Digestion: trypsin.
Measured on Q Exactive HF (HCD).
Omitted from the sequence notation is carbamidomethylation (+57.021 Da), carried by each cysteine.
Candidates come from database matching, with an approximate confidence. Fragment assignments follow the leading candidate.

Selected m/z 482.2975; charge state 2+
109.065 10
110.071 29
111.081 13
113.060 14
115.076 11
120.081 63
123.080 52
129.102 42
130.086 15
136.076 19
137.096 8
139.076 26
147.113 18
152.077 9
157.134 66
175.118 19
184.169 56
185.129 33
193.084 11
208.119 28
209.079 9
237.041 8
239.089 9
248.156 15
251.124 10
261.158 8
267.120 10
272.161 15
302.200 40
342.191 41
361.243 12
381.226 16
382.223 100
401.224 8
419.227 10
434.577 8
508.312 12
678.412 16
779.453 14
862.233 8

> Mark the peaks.
imm F: 120.081
y1-H2O+: 129.102
y1-NH3+: 130.086
y1+: 147.113
a2+: 157.134
b2+: 185.129
y2+: 248.156
internal TGI: 272.161
y5-H2O++: 302.200
y3+: 361.243
y7-H2O++: 381.226
internal TGIF: 419.227
y4+: 508.312
y6+: 678.412
y7+: 779.453

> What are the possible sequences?
LATGIFLTK, 99%

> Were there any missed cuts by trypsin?
The peptide contains none.

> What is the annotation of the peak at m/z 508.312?
Peak m/z 508.312 -> y4+: the last 4 residues (FLTK), charge 1+.